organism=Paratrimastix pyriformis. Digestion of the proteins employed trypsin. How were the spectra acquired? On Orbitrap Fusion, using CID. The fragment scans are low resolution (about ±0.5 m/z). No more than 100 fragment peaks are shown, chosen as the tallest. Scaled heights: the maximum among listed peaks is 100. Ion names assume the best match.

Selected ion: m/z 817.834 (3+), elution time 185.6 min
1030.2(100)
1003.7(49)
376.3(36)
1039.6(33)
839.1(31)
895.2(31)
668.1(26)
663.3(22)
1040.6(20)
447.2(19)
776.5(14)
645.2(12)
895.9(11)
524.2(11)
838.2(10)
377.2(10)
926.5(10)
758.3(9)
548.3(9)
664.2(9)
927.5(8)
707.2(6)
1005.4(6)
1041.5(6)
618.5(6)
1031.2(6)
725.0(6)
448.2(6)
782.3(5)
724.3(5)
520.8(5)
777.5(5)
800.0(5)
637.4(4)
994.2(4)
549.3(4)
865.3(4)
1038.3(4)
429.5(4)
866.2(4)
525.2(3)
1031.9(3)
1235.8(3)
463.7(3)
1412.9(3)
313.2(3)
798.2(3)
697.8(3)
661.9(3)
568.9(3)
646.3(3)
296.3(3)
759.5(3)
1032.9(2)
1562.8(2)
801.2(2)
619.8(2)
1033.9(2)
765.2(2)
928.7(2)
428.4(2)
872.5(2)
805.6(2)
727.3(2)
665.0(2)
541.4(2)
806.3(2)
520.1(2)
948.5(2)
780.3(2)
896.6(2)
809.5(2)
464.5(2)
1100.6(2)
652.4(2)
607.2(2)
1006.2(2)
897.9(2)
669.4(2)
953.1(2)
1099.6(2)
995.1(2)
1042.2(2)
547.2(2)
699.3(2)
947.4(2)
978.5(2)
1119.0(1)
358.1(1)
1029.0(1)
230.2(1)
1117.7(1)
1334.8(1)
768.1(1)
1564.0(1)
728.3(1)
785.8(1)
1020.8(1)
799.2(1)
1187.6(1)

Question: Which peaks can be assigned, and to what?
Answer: 376.3 (y1 +K[TMT6plex]), 447.2 (y2 +A), 548.3 (y3 +T), 663.3 (y4 +D), 776.5 (y5 +L), 1412.9 (y11), 926.5 (b8), 1039.6 (b9 +L), 568.9 (b10(2+) +P), 1235.8 (b11 +V), 618.5 (b11(2+)), 1334.8 (b12 +V), 668.1 (b12(2+)), 1562.8 (b14 +LD), 838.2 (b15(2+) +I), 895.2 (b16(2+) +L), 645.2 (y4-18), 758.3 (y5-18), 697.8 (y11-18(2+)), 377.2 (y1 isotope), 448.2 (y2 isotope), 549.3 (y3 isotope), 664.2 (y4 isotope), 777.5 (y5 isotope), 1040.6 (b9 isotope)

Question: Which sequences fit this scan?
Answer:
  [TMT6plex]-VVLGEAGALPVVLDILDTAK[TMT6plex] (secure, 99%)

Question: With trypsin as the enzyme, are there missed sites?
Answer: It has none.

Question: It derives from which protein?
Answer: Protein HGH1 homolog (PAPYR_6532, A0ABQ8UF01), residues 10 to 29.

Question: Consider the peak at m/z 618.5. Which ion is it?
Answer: m/z: 618.5 | Ion: b11(2+) | Description: the first 11 residues (VVLGEAGALPV), charge 2+

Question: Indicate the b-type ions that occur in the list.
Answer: b8, b9, b10, b11, b12, b14, b15 and b16.